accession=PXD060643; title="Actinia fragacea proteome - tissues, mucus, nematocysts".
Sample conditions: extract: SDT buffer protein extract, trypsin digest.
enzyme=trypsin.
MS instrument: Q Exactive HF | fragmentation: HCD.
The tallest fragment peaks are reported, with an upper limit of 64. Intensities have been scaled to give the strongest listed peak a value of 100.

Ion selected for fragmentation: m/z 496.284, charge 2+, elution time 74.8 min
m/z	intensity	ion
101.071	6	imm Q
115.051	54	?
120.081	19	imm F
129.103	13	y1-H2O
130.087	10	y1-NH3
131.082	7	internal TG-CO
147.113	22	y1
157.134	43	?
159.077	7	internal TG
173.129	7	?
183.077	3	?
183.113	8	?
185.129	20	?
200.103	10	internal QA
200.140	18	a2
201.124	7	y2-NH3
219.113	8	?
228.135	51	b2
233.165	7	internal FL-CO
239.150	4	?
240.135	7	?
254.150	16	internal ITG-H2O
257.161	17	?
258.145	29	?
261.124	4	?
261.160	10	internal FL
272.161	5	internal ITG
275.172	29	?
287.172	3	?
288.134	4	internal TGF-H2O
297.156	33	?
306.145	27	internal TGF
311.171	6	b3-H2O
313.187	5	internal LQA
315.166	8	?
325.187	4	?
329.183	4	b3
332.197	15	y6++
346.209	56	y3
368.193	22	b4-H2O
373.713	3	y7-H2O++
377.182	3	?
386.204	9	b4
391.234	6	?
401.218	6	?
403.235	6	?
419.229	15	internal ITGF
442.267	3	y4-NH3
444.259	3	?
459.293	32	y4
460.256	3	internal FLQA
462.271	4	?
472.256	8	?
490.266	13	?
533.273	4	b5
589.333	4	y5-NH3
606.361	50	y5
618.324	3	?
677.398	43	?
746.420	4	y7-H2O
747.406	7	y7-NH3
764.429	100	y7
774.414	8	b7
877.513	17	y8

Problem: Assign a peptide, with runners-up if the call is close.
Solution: NITGFLQAK (confidence 0.99)